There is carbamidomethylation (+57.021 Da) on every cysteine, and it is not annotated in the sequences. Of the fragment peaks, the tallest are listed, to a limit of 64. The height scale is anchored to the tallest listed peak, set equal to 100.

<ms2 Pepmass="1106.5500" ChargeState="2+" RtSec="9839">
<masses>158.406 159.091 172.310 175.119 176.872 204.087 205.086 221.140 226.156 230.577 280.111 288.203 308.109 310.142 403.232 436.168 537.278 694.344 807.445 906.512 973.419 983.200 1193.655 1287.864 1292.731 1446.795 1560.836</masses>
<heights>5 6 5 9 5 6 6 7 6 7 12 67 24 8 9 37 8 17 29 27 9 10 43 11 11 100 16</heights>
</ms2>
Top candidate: CFQSQNPGVSTVVLGAYDLR with an M+1 precursor
Match confidence: very likely
Elemental formula: C96H151N27O31S | Monoisotopic mass: 2210.0790 Da | Bonds covered: 12 of 19 | Protein match: Azurocidin (AZU1, P20160)
Labelled peaks:
y1 +R: 175.119
y2 +L: 288.203
y3 +D: 403.232
y6 +GAY: 694.344
y7 +L: 807.445
y8 +V: 906.512
y11 +STV: 1193.655
y12 +V: 1292.731
y14 +PG: 1446.795
y15 +N: 1560.836
b2 +CF: 308.109
b3 +Q: 436.168
a2: 280.111

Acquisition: The biological source of the sample is Homo sapiens. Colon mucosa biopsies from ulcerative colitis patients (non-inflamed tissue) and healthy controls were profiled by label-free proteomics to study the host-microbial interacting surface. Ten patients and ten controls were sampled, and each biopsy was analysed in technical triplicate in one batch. Recorded for this sample: material: colon mucosa biopsy (sigmoid); clinical group: ulcerative colitis (non-inflamed tissue); method: nanoLC C18, Q Exactive Plus, positive DDA, label-free. Dissociation method: HCD.